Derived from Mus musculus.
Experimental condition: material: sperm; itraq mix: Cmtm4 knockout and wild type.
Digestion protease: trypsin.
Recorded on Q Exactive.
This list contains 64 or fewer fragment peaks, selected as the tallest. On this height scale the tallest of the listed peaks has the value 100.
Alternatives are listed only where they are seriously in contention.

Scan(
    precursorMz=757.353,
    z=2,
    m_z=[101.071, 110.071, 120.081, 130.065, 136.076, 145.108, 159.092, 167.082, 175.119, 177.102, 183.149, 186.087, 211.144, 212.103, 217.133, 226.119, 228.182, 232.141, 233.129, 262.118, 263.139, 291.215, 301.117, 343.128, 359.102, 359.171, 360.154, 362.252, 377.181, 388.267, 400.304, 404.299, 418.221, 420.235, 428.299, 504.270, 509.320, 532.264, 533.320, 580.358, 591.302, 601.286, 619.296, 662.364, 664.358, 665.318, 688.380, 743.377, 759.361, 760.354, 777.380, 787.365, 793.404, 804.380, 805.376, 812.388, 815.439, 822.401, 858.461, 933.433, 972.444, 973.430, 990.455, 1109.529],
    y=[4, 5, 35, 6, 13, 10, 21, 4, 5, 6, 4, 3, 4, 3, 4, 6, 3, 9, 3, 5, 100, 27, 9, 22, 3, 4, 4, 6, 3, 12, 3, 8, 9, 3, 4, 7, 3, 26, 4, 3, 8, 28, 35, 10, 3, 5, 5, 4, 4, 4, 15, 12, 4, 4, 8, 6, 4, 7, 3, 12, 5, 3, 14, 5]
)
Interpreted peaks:
m/z 263.139: y2
m/z 619.296: b4
m/z 120.081: imm(F)
m/z 601.286: b4-H2O
m/z 532.264: b3
m/z 159.092: imm(W)
m/z 777.380: a5
m/z 990.455: b7
m/z 787.365: b5-H2O
m/z 933.433: b6
m/z 145.108: whole tag
m/z 418.221: b2
m/z 232.141: b1
m/z 805.376: b5
m/z 591.302: a4
m/z 504.270: a3
m/z 262.118: internal FN
m/z 972.444: b7-H2O
m/z 101.071: imm(Q)
m/z 360.154: y3-NH3
m/z 359.171: y3-H2O
m/z 212.103: internal NP
m/z 186.087: internal QG
m/z 377.181: y3
m/z 973.430: b7-NH3
Candidates, best first: {"(+144.10)-SWNSWQGFNPF": 0.99}
Mods: an iTRAQ 4-plex tag on the N-terminus
Monoisotopic mass: 1512.6908 Da
Backbone bonds with an ion: 9 of 10
Neutral mass: 1512.691 Da
Residues whose order the peaks leave open: P10-F11